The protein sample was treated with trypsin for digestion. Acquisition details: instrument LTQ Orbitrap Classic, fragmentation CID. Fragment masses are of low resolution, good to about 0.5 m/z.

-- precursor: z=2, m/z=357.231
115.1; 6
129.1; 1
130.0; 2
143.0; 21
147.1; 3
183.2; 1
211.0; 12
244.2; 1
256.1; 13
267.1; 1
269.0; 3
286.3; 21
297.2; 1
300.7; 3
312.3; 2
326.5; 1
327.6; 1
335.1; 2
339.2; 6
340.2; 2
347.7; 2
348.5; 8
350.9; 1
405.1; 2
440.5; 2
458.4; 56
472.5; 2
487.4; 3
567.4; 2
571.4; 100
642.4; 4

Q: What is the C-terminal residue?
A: K (lysine).

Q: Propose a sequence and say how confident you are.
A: AALPTLK
Confidence: firm, 98%
Also possible: -

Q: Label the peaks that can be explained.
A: a2 at 115.1; b2 at 143.0; y1 at 147.1; b3 at 256.1; y5++ at 286.3; y4 at 458.4; y5 at 571.4; y6 at 642.4

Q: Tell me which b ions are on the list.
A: b2 and b3.

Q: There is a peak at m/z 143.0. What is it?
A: Peak m/z 143.0 -> b2: the first 2 residues (AA), charge 1+.

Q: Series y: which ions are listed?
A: y1, y4, y5 and y6.

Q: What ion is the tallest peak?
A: m/z 571.4 corresponds to y5, i.e. the last 5 residues (LPTLK), charge 1+.